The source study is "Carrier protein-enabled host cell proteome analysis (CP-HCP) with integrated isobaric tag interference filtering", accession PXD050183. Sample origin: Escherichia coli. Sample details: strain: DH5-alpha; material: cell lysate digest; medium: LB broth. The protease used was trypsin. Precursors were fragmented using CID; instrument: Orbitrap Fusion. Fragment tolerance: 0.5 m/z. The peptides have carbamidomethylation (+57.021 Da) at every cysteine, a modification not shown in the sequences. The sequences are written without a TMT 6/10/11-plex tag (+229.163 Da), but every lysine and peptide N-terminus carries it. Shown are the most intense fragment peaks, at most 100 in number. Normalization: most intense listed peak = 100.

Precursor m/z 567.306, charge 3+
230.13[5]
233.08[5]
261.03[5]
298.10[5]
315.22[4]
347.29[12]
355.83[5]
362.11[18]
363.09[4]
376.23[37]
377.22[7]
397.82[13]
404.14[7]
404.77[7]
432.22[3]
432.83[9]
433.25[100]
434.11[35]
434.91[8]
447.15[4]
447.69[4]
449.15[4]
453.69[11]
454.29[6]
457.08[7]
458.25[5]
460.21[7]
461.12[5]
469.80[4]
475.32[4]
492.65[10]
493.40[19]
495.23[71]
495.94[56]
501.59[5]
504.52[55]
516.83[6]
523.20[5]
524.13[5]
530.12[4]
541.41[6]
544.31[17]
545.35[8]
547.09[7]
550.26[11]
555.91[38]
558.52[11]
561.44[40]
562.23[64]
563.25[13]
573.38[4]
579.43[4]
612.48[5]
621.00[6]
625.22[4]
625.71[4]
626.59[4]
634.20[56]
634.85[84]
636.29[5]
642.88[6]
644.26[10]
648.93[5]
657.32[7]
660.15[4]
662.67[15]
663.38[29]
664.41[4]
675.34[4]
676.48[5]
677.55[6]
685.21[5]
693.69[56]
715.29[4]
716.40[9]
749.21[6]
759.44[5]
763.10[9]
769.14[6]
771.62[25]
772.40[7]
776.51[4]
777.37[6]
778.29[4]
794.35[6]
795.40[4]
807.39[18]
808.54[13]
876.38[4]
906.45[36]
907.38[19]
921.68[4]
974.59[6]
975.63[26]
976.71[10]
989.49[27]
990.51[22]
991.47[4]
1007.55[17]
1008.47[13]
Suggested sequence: EDGIYVTMEGK (0.99)
Molecular formula: C69[13C]8H124N14[15N]2O24S
Calculated mass: 1698.8904 Da
Share of listed intensity explained: 47%
Bond coverage: 7 of 10
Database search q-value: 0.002
Species: Escherichia coli
Annotation:
- y2+, 433.25
- b7-H2O++, 495.23
- y3+, 562.23
- b9++, 634.20
- b7++, 504.52
- parent-H2O+++, 561.44
- y1+, 376.23
- b6+, 906.45
- y2+ iso1, 434.11
- b7-H2O+, 989.49
- b6+ iso1, 907.38
- b5+, 807.39
- b7+, 1007.55
- y3-H2O+, 544.31
- y5++, 397.82
- y3+ iso1, 563.25
- b7+ iso1, 1008.47
- y4++, 347.29
- b6++, 453.69
- b4+, 644.26
- y1+ iso1, 377.22
- y5+, 794.35
- y5+ iso1, 795.40
- y4-H2O+, 675.34